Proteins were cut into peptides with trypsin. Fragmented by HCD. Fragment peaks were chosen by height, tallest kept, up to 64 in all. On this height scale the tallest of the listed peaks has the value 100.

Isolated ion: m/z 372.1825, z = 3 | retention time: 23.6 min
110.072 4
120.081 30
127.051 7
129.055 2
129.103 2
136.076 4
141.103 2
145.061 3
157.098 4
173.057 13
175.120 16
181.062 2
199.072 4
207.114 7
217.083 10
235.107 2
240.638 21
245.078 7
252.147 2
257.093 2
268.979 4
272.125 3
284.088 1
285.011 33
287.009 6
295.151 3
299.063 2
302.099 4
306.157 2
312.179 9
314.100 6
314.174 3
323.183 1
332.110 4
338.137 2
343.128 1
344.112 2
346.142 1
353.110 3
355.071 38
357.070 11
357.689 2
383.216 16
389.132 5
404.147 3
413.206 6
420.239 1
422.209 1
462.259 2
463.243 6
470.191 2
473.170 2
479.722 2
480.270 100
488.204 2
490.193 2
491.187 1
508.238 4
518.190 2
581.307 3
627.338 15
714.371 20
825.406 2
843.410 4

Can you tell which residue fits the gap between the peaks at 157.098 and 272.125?
They sit 115.027 apart, and that matches aspartate (D) (residue mass 115.027).

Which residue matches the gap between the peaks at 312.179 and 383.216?
The spacing of 71.037 matches alanine (A), whose residue mass is 71.037.

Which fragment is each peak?
110.072 H immonium
120.081 F immonium
129.103 a2
145.061 int(GD-CO)
157.098 b2
173.057 int(GD)
175.120 y1
199.072 int(ES-H2O)
207.114 int(SF-CO)
217.083 int(ES)
235.107 int(SF)
240.638 y4++
245.078 int(DE)
272.125 b3
284.088 int(GDE-H2O)
295.151 y2-NH3
302.099 int(GDE)
306.157 int(PAH)
312.179 y2
314.100 int(DES-H2O)
314.174 y5++
332.110 int(DES)
357.689 y6++
383.216 y3
389.132 int(GDES)
413.206 y7-H2O++
422.209 y7++
462.259 y4-H2O
463.243 y4-NH3
470.191 b5-H2O
479.722 y8++
480.270 y4
488.204 b5
508.238 y9++
627.338 y5
714.371 y6
825.406 y7-H2O
843.410 y7

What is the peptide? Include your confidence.
VGDESFPAHR
Chance of being right: 0.99
Competing matches: n/a

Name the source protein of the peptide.
POZ-, AT hook-, and zinc finger-containing protein 1 (PATZ1, Q9HBE1), residues 47 to 56.

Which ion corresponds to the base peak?
m/z 480.270 is assigned as y4, that is, the last 4 residues (PAHR), charge 1+.